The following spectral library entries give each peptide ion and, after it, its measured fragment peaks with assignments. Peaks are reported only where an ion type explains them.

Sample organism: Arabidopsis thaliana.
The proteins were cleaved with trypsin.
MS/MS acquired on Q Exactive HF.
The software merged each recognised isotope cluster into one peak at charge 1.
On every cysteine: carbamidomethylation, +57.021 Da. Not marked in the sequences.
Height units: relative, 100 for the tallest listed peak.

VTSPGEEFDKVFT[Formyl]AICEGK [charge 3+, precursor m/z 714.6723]
1) 155.082|2 int PG
2) 157.097|4 int SP-28
3) 173.129|14 a2
4) 183.113|13 b2-18
5) 185.092|2 int SP
6) 201.123|11 b2
7) 204.134|7 y2
8) 270.145|12 b3-18
9) 284.124|3 int PGE
10) 315.166|2 y3-18
11) 333.177|3 y3
12) 371.155|2 int SPGE
13) 413.165|3 int PGEE
14) 493.209|12 y4
15) 606.289|5 y5
16) 675.258|4 int PGEEFD
17) 677.331|5 y6
18) 721.852|2 y12^2+
19) 788.354|7 y7-18
20) 806.370|5 y7
21) 953.439|20 y8
22) 989.457|2 b18-18^2+
23) 1052.505|6 y9
24) 1180.604|6 y10
25) 1295.623|2 y11
26) 1442.709|3 y12
27) 1553.725|2 y13-18
28) 1571.739|8 y13
29) 1682.763|2 y14-18
30) 1700.783|9 y14
31) 1757.805|24 y15
32) 1836.834|4 y16-18
33) 1854.856|100 y16
34) 1923.876|13 y17-18
35) 1941.890|57 y17
36) 2042.937|15 y18
Confidence: 90%

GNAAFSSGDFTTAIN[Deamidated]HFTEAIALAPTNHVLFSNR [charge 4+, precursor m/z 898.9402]
1) 286.151|4 a4
2) 297.119|10 b4-17
3) 314.146|15 b4
4) 376.193|3 y3
5) 433.221|3 a5
6) 444.188|5 b5-17
7) 461.214|6 b5
8) 523.262|4 y4
9) 636.350|7 y5
10) 684.873|3 y12^2+
11) 735.417|5 y6
12) 872.475|3 y7
13) 1118.565|3 y20-17^2+
14) 1166.603|3 y10-18
15) 1167.594|4 y10-17
16) 1184.617|100 y10
17) 1255.655|34 y11
18) 1368.739|9 y12
19) 1439.777|17 y13
20) 2001.053|7 y18
21) 2253.141|37 y20
22) 2348.197|2 y21-18
23) 2437.256|12 y22
24) 2538.307|13 y23
25) 2639.357|9 y24
26) 2786.406|6 y25
27) 2901.455|4 y26
28) 2940.468|3 y27-18
29) 2958.477|13 y27
30) 3027.494|5 y28-18
31) 3045.512|15 y28
32) 3132.537|33 y29
33) 3279.604|21 y30
Confidence: 85%